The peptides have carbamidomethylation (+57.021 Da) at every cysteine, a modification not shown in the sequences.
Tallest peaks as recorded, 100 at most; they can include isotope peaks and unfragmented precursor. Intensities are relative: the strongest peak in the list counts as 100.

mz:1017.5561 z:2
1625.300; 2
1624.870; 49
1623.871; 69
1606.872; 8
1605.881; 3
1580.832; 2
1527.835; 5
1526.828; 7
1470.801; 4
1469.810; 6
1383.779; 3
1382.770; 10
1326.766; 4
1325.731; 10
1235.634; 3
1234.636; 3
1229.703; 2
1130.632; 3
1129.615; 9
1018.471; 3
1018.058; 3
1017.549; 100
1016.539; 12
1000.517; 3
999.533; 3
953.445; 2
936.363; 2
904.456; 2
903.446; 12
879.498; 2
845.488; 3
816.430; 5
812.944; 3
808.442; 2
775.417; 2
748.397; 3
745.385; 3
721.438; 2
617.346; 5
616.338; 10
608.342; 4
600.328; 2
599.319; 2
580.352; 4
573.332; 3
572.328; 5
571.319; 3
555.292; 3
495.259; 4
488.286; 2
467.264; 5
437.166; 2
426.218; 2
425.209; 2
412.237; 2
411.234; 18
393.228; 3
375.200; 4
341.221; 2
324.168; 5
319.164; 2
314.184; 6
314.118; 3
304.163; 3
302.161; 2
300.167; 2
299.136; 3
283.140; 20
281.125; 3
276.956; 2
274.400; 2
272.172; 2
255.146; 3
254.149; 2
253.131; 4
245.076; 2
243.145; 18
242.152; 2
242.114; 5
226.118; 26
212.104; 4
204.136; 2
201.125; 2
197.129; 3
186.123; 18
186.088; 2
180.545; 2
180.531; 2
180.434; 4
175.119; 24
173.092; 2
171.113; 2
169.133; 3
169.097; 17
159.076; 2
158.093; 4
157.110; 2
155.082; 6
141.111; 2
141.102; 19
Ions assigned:
175.119 y1
304.163 y2
375.200 y3
488.286 y4
616.338 y5
745.385 y6
816.430 y7
903.446 y8
1129.615 y10
1325.731 y12
1382.770 y13
1469.810 y14
1526.828 y15
1623.871 y16
169.097 b2
226.118 b3
283.140 b4
411.234 b5
157.110 y1-H2O
158.093 y1-NH3
599.319 y5-NH3
1605.881 y16-H2O
1606.872 y16-NH3
393.228 b5-H2O
141.102 a2
255.146 a4
1017.549 precursor++
155.082 int PG
159.076 int SA
169.133 int PV-CO
186.088 int AGG
186.123 int GK
197.129 int PV
201.125 int LS
242.114 int PGS
242.152 int QL
243.145 int GGK
254.149 int GPV
299.136 int PGSG
314.184 int AGGK
495.259 int PGSGPV
412.237 b5 isotope
617.346 y5 isotope
904.456 y8 isotope
1018.058 precursor++ isotope
1383.779 y13 isotope
1470.801 y14 isotope
1527.835 y15 isotope
1624.870 y16 isotope
First choice: PAGGKPGSGPVLLSAEQLAER (0.99)
PTMs: none; Backbone bonds with an ion: 17 of 20; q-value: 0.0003; Source protein: adenylate kinase (CHLRE_12g519950v5, A0A2K3D425); Position in protein: 2417-2437; Neutral mass: 2033.098 Da; Residues the ladder does not order: P1-A2, P10-V11

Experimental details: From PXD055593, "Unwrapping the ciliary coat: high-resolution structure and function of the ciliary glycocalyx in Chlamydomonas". The origin of the sample is Chlamydomonas reinhardtii. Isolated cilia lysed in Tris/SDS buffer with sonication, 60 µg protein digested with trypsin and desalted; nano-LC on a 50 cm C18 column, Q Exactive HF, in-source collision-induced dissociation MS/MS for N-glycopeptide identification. Peptides were produced with trypsin as the protease. The peptide ions were fragmented by HCD; the mass spectrometer was Q Exactive HF.